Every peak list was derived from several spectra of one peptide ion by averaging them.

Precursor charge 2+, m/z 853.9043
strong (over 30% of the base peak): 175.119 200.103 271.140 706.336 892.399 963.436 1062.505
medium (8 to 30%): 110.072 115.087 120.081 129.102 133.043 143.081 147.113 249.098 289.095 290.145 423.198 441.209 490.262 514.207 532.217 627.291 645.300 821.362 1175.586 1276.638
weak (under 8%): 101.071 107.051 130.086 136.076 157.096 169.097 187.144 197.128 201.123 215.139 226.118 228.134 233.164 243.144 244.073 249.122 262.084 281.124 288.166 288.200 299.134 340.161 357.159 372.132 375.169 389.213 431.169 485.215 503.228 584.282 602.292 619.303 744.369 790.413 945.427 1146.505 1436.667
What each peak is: 115.087: a1, 133.043: Imm-C(cam), 143.081: b1, 175.119: y1, 187.144: internal TL-CO, 197.128: internal TL-H2O, 200.103: b2, 201.123: internal TV, 215.139: internal TL, 243.144: a3, 244.073: internal C[+57.0215]T-H2O, 262.084: internal C[+57.0215]T, 271.140: b3, 289.095: internal GAC[+57.0215], 290.145: y2, 357.159: internal C[+57.0215]TL-H2O, 375.169: internal C[+57.0215]TL, 389.213: y3, 431.169: b4, 490.262: y4, 514.207: b5-H2O, 532.217: b5, 619.303: y5, 627.291: b6-H2O, 645.300: b6, 706.336: y6, 744.369: b7, 821.362: y7, 892.399: y8, 945.427: y9-H2O, 963.436: y9, 1062.505: y10, 1175.586: y11, 1276.638: y12, 1436.667: y13
Likeliest peptide: [+43.0058]-VGAC[+57.0215]TLVAADSETVDR
Probability correct: 0.99
Also possible: -
Modified residues: carbamylation on the N-terminus and carbamidomethylation on C4
Molecular formula: C68H115N21O28S
Calculated mass: 1705.7941 Da
Taxon: Escherichia coli

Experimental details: Source organism: Escherichia coli. The peptide ions were fragmented by HCD.